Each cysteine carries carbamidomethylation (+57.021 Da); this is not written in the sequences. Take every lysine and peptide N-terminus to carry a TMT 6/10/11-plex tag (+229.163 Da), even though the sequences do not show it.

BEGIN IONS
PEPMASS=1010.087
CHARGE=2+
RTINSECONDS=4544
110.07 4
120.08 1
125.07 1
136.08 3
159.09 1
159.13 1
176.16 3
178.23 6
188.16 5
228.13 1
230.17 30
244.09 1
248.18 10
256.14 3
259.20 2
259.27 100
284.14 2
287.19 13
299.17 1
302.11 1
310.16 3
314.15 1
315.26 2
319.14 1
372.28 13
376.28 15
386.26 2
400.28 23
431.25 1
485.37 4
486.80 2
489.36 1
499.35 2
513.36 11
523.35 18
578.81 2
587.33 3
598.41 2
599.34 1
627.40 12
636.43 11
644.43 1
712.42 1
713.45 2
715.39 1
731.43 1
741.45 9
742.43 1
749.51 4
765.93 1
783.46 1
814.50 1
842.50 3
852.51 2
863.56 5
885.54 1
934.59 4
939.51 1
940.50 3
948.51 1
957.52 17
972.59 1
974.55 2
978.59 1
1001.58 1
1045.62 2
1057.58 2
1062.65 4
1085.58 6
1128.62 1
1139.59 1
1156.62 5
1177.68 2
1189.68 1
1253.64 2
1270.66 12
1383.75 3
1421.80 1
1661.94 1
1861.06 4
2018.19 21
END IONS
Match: GLINNTDQANIIFK
Chance of being right: 99%
Molecular formula: C85[13C]8H153N21[15N]2O26 | Theoretical neutral mass: 2018.1566 Da | Intensity explained: 54% | Taxon: Bacillus subtilis | Precursor neutral mass: 2018.159 Da
Ions assigned: 230.17 intact tag; 400.28 b2+; 523.35 y2+; 957.52 b7+; 376.28 y1+; 372.28 a2+; 287.19 b1+; 627.40 b4+; 1270.66 b10+; 636.43 y3+; 513.36 b3+; 741.45 b5+; 1085.58 b8+; 863.56 y5+; 1156.62 b9+; 485.37 a3+; 1062.65 y7+; 749.51 y4+; 934.59 y6+; 842.50 b6+; 940.50 b7-NH3+; 1383.75 b11+; 1253.64 b10-NH3+; 1045.62 y7-NH3+; 1177.68 y8+; 259.20 a1+; 713.45 a5+; 1057.58 a8+; 299.17 ANI internal; 814.50 a6+; 244.09 DQ internal; 120.08 imm(F); 1139.59 b9-NH3+; 228.13 IN internal; 939.51 b7-H2O+; 314.15 QAN internal

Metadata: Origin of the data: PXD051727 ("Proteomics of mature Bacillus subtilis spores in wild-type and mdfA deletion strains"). Organism of origin: Bacillus subtilis PY79. Sample conditions: strain: PY79; material: mature spores; extract: high pH reversed-phase peptide fraction; fraction: 6. Proteolysis was carried out with trypsin. The instrument in this experiment was Orbitrap Fusion.